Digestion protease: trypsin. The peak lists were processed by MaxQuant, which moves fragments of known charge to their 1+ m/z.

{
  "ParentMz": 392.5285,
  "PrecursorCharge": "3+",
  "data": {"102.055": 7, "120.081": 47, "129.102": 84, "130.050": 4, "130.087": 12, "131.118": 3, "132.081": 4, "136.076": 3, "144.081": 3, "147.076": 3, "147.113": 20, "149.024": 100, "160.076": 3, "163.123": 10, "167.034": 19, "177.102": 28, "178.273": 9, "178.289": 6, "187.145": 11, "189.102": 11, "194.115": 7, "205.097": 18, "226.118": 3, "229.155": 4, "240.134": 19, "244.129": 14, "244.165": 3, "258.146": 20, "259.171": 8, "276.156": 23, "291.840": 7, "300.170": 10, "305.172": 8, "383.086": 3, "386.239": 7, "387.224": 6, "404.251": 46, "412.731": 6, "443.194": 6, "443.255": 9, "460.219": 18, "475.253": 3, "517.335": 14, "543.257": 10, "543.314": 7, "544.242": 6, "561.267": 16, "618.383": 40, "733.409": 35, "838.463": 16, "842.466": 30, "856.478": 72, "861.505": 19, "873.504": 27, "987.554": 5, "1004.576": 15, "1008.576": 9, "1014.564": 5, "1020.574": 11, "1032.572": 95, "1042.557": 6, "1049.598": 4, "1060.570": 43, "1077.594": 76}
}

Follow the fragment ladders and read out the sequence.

Precursor: m/z 392.5285; charge: 3+; neutral mass: 1174.564 Da.

Start at 19.018 (water plus a proton) and follow the y series from the C-terminus:
y1 147.113: +128.095 = K
y2 276.156: +129.043 = E
y3 404.251: +128.095 = K
y4 517.335: +113.084 = L/I
y5 618.383: +101.048 = T
y6 733.409: +115.026 = D
y7 861.505: +128.096 = K
y8 1008.576: +147.071 = F
Spacing between the final y ion and MH+: 166.99 = S(+79.97)

The peptide that matches is S(+79.97)FKDTLKEK, with a calculated mass of 1174.564 Da. The ladders do not distinguish L from I.

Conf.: 99%
Assignments:
mz,ion
147.113,y1
276.156,y2
404.251,y3
517.335,y4
259.171,y4 2+
618.383,y5
733.409,y6
861.505,y7
1008.576,y8
129.102,y1-H2O
130.087,y1-NH3
258.146,y2-H2O
386.239,y3-H2O
387.224,y3-NH3
194.115,y3-NH3 2+
460.219,b4-H3PO4
561.267,b5-H3PO4
102.055,Imm-E
120.081,Imm-F